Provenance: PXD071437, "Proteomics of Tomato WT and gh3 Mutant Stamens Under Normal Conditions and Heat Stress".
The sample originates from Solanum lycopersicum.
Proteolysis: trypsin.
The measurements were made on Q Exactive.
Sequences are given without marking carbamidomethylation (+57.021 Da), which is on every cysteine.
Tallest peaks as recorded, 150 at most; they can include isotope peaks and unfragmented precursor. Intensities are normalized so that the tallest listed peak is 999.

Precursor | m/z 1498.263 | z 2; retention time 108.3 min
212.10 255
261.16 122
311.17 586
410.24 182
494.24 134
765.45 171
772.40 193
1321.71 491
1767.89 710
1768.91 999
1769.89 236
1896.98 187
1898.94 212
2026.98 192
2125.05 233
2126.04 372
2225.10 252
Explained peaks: {"765.45": "y6", "1321.71": "y11", "1767.89": "y14", "2125.05": "y17", "261.16": "b2", "772.40": "b7", "311.17": "internal-PNV", "410.24": "internal-PNVV", "1768.91": "y14 isotope", "2126.04": "y17 isotope"}
Sequences that fit:
1. IFSNPNVVVEEPWYGLEQEYTLLQK | 0.90
Calculated mass: 2994.5015 Da
Explained intensity: 73%
From protein: Glutamine synthetase (gts1, A0A3Q7FXP7)
Position in protein: 113-137